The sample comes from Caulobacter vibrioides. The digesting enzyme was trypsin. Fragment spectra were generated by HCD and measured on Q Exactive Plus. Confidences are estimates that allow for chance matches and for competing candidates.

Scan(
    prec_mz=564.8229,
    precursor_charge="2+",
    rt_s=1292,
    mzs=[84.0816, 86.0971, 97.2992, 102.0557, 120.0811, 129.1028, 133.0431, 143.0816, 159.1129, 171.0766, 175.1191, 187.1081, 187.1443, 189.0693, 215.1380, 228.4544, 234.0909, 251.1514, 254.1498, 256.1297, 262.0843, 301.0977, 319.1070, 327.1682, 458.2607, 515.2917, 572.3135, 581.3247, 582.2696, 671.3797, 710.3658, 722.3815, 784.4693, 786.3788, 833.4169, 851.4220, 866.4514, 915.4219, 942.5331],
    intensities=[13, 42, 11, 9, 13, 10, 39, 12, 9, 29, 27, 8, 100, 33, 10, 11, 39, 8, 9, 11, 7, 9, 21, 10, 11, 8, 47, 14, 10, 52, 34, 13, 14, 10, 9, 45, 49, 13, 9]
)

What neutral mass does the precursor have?
The value is 1127.631 Da, the product of (m/z − 1.00728) and 2.

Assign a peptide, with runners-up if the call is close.
#1 VSSAIVGTAAPR, 99%

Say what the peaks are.
86.0971 immonium L/I, 159.1129 a2, 175.1191 y1, 187.1081 b2, 256.1297 b3-18, 327.1682 b4-18, 458.2607 b5, 515.2917 y5, 572.3135 y6, 671.3797 y7, 784.4693 y8, 942.5331 y10

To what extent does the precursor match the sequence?
From the calculated m/z, 564.8222, an error of +1.2 ppm follows.